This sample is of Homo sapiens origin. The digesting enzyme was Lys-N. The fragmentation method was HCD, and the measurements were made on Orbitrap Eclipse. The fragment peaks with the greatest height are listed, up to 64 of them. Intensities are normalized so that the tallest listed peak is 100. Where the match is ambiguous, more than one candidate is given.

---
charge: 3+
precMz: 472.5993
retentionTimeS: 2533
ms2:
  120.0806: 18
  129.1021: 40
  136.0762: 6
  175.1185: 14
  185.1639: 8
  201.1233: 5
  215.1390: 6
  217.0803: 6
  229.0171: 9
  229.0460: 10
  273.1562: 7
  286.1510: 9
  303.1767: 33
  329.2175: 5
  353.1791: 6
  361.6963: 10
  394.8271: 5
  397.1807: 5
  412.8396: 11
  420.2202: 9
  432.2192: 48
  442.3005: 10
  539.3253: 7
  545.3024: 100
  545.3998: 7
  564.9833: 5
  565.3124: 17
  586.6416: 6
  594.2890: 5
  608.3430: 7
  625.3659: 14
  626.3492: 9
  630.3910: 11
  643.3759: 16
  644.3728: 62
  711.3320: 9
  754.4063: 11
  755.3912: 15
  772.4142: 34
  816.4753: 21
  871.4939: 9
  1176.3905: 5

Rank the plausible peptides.
KTVLNSEVLEQR - confident

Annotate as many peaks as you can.
175.1185 (y1+); 303.1767 (y2+); 432.2192 (y3+); 545.3024 (y4+); 273.1562 (y4++); 644.3728 (y5+); 329.2175 (b3+); 442.3005 (b4+); 643.3759 (b6+); 772.4142 (b7+); 871.4939 (b8+); 286.1510 (y2-NH3+); 625.3659 (b6-H2O+); 626.3492 (b6-NH3+); 754.4063 (b7-H2O+); 755.3912 (b7-NH3+); 201.1233 (internal-TV); 217.0803 (internal-SE)